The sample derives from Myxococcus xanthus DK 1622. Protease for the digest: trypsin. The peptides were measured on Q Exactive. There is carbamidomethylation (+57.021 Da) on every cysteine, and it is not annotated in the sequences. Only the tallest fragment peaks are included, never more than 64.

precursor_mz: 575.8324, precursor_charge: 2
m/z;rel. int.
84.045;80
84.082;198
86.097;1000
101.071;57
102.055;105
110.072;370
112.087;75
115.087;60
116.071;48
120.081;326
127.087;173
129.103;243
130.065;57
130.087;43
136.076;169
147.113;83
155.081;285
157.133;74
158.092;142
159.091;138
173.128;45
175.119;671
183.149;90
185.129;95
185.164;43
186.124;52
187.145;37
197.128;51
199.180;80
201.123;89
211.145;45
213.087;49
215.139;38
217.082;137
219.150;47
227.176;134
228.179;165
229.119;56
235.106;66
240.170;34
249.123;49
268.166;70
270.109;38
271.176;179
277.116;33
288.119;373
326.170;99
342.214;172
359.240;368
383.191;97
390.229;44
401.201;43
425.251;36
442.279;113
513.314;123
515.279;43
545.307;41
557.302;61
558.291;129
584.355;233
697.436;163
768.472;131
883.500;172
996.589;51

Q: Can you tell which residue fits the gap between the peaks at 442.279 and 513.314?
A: The interval measures 71.035 and matches alanine (A), residue mass 71.037.

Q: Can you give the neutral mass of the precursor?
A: 1149.650 Da [(m/z − 1.00728) × 2].

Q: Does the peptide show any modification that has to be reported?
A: None.

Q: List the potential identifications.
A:
#1 GPLDALAAPLGR | 0.99

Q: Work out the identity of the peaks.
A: 86.10: imm. L/I; 112.09: imm. R-NH3; 127.09: a2; 155.08: b2; 157.13: internal-AL-CO; 158.09: y1-NH3; 175.12: y1; 183.15: internal-PL-CO; 185.13: internal-AL; 201.12: internal-LD-CO; 211.15: internal-PL; 229.12: internal-LD; 240.17: a3; 268.17: b3; 326.17: internal-PLD; 383.19: b4; 425.25: y4-NH3; 442.28: y4; 513.31: y5; 584.36: y6; 697.44: y7; 768.47: y8; 883.50: y9; 996.59: y10

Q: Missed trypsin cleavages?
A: Missed sites: 0.

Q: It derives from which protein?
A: protein-glutamate methylesterase (MXAN_0714, Q1DEE1), residues 41 to 52.

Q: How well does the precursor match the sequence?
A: Calculation gives m/z 575.8326, hence an error of -0.3 ppm.